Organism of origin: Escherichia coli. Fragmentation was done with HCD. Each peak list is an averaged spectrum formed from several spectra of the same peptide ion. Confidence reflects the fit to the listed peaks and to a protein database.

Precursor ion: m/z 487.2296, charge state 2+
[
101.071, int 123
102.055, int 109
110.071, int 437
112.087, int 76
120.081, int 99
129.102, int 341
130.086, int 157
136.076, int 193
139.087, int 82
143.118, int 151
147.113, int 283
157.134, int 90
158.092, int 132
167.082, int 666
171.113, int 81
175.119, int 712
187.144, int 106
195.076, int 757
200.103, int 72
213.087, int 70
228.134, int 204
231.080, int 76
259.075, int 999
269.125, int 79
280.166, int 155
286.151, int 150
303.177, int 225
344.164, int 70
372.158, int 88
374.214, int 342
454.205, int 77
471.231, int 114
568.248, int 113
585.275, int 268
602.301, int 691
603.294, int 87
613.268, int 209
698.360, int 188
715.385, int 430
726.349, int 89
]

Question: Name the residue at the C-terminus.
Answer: Arginine (R).

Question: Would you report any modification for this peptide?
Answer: Yes. Modification entry: cyclisation to pyroglutamate on Q1 and oxidation on M2.

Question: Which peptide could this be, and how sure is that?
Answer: Q[Gln->pyro-Glu]M[Oxidation]LNNAQR (high, 99%)

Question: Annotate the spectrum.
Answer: 101.071 = Q immonium, 112.087 = R-NH3 immonium, 158.092 = y1-NH3, 175.119 = y1, 195.076 = b2-CH4SO, 200.103 = internal AQ, 228.134 = internal LN, 231.080 = a2, 259.075 = b2, 286.151 = y2-NH3, 303.177 = y2, 344.164 = a3, 372.158 = b3, 374.214 = y3, 471.231 = y4-NH3, 585.275 = y5-NH3, 602.301 = y5, 603.294 = y5 iso1, 698.360 = y6-NH3, 715.385 = y6

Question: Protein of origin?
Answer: D-tagatose-1,6-bisphosphate aldolase subunit GatY (gatY, P0C8J6), residues 8 to 15.